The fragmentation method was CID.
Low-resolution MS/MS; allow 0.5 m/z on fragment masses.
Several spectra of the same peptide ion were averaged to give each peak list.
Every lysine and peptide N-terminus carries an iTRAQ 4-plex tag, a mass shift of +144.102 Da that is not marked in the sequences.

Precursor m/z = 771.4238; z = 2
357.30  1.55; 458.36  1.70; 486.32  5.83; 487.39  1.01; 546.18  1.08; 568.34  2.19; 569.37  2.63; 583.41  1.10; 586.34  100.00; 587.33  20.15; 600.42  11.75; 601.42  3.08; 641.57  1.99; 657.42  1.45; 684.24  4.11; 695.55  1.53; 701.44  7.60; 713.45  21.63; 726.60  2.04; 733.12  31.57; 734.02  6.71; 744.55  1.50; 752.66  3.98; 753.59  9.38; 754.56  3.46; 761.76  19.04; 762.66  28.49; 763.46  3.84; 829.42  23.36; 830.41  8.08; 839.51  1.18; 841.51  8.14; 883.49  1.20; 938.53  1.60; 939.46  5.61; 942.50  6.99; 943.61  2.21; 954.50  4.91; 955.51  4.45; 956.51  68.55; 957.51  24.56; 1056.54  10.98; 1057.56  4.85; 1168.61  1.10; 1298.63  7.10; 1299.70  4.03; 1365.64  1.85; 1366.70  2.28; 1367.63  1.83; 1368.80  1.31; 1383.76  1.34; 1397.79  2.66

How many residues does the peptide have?
13 residues in total.

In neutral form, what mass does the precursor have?
1540.833 Da. Working: subtract the proton mass 1.00728 from the m/z, then multiply by 2.

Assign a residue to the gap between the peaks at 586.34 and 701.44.
The gap is 115.10, which matches aspartate (D), residue mass 115.03.

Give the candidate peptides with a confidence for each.
1. VLENLGADPSNIR, probability 0.99

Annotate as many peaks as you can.
586.34 [y5], 701.44 [y6], 829.42 [y8], 942.50 [y9], 1056.54 [y10], 1298.63 [y12], 357.30 [b2], 486.32 [b3], 600.42 [b4], 713.45 [b5], 841.51 [b7], 956.51 [b8], 568.34 [y5-H2O], 569.37 [y5-NH3], 684.24 [y6-NH3], 938.53 [b8-H2O], 939.46 [b8-NH3], 458.36 [a3], 762.66 [precursor-H2O++], 487.39 [b3 13C], 587.33 [y5 13C], 601.42 [b4 13C], 830.41 [y8 13C], 943.61 [y9 13C], 957.51 [b8 13C], 1057.56 [y10 13C], 1299.70 [y12 13C]

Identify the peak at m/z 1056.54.
m/z 1056.54 corresponds to y10, i.e. the last 10 residues (NLGADPSNIR), charge 1+.

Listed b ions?
b2, b3, b4, b5, b7 and b8.

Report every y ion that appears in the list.
y5, y6, y8, y9, y10 and y12.

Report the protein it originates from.
Chaperone protein ClpC1, chloroplastic (CLPC1, Q9FI56), residues 216 to 228 (other genes whose proteins hold it: 1).